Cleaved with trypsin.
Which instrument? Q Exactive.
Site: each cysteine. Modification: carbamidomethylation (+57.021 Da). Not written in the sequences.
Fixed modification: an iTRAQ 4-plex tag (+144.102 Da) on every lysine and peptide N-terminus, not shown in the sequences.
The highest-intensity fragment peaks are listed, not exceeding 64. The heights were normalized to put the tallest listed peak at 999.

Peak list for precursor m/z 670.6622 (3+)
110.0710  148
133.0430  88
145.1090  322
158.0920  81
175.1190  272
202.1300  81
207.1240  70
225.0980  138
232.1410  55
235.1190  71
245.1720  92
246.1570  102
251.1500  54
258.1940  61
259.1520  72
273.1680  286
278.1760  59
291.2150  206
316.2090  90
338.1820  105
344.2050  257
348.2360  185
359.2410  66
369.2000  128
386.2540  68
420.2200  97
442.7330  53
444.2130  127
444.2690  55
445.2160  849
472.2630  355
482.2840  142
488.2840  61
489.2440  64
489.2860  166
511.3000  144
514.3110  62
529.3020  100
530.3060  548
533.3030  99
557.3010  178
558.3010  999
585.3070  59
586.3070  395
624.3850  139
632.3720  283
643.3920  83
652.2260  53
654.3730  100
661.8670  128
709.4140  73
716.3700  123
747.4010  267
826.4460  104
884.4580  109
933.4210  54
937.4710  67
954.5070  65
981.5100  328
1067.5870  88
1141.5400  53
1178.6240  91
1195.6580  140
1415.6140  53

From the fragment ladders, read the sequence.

A precursor at m/z 670.6622 with charge 3+ means a neutral mass of 2008.965 Da.

y fragments, read from the C-terminus, starting with one water and one proton (19.018):
y1 175.1190: +156.1012 = R
y? 420.2200: +245.1010 = a gap that fits M + N (order open)
y? 533.3030: +113.0830 = L/I
y? 632.3720: +99.0690 = V
y? 747.4010: +115.0290 = D
y? 884.4580: +137.0570 = H
y? 981.5100: +97.0520 = P
y? 1141.5400: +160.0300 = C(+57.02)
y? 1415.6140: +274.0740 = a gap that fits C(+57.02) + N (order open)
The gap from the last y ion to the whole peptide (MH+) is 594.36, which corresponds to residues left unassigned

b ladder as read from the N-terminus, with a proton (1.007) as the base:
b1 232.1410: +231.1337 = S with the terminal +144.10
b2 369.2000: +137.0590 = H
b3 482.2840: +113.0840 = L/I
b5 709.4140: +227.1300 = a gap that fits A + R, or L/I + N, or Q + V (order open)

Joining the ladders at b 482.2840 and y 1415.6140: 113.08 = L/I
Joining the ladders at b 709.4140 and y 1415.6140: 114.05 = N
Joining the ladders at b 709.4140 and y 1141.5400: 160.03 = C(+57.02)

These steps get as far as SHLLNCCPHDVL[245.1010 Da]R, leaving the gaps open. I and L are not distinguished.

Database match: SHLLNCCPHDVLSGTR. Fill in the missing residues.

SGT weighs 245.101, for the gap of 245.1010.
Its calculated mass is 2008.969 Da, and the precursor gives 2008.965.

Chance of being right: 99%
Peak labels: {"imm(H)": 110.07, "imm(C(cam))": 133.04, "whole tag": 145.11, "y1-NH3": 158.09, "y1": 175.12, "b1": 232.14, "b2": 369.20, "y4": 420.22, "y8++": 442.73, "b3": 482.28, "y5": 533.30, "y6": 632.37, "b5": 709.41, "y7": 747.40, "y8": 884.46, "y9": 981.51, "y10": 1141.54, "y12": 1415.61}